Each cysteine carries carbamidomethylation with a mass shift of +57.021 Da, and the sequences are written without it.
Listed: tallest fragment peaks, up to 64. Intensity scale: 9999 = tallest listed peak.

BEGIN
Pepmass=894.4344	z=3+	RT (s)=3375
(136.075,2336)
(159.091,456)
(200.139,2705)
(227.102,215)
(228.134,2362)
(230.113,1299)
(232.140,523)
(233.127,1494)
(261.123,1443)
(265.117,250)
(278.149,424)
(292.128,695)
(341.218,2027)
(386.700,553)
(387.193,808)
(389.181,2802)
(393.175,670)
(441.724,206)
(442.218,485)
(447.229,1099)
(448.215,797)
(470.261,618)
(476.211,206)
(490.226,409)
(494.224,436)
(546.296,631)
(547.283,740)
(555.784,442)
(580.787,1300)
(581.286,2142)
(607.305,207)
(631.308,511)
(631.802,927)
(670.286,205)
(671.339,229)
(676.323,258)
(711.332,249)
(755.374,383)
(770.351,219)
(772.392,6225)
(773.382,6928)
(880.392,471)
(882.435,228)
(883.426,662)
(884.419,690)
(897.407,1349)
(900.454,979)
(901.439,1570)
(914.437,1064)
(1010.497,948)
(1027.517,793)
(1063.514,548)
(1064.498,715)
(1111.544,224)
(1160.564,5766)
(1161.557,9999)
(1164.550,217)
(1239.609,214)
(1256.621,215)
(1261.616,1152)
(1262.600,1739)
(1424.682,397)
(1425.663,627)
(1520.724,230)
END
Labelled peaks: {"232.14": "y(2)+", "447.23": "y(4)+", "546.30": "y(5)+", "772.39": "y(7)+", "386.70": "y(7)++", "900.45": "y(8)+", "1063.51": "y(9)+", "1160.56": "y(10)+", "580.79": "y(10)++", "1261.62": "y(11)+", "631.31": "y(11)++", "1424.68": "y(12)+", "228.13": "b(2)+", "341.22": "b(3)+", "470.26": "b(4)+", "671.34": "b(6)+", "914.44": "b(8)+", "1027.52": "b(9)+", "1256.62": "b(11)+", "1520.72": "b(13)+", "755.37": "y(7)-NH3+", "882.44": "y(8)-H2O+", "883.43": "y(8)-NH3+", "441.72": "y(8)-H2O++", "442.22": "y(8)-NH3++", "711.33": "b(7)-NH3+", "897.41": "b(8)-NH3+", "1010.50": "b(9)-NH3+", "1111.54": "b(10)-NH3+", "1239.61": "b(11)-NH3+", "200.14": "a(2)+", "227.10": "int(PE)", "230.11": "int(TQ)", "233.13": "int(PY-CO)", "261.12": "int(PY)", "265.12": "int(YT)", "292.13": "int(QY)", "389.18": "int(PYQ)", "393.18": "int(TQY)", "490.23": "int(QYTP)", "494.22": "int(TQYT)", "136.08": "imm Y", "159.09": "imm W", "581.29": "y(10)++ isotope"}
Likeliest peptide: NLLENSGWITQYTPYQPEVSQGR as its M+1 isotope
Assignment confidence: 80%
Competing matches: NLLENSGWITQYTPYQPEVSQ[Deamidated]GR (prob. 5%)
A deamidated peptide is hard to tell from a heavier isotope of the unmodified one.
Protein: Glycine dehydrogenase (decarboxylating), mitochondrial (GLDC, P23378); Species: Homo sapiens; Measured neutral mass: 2680.281 Da (M+1 peak)

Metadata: Source organism: Homo sapiens. The digestion used trypsin. Acquired with HCD fragmentation.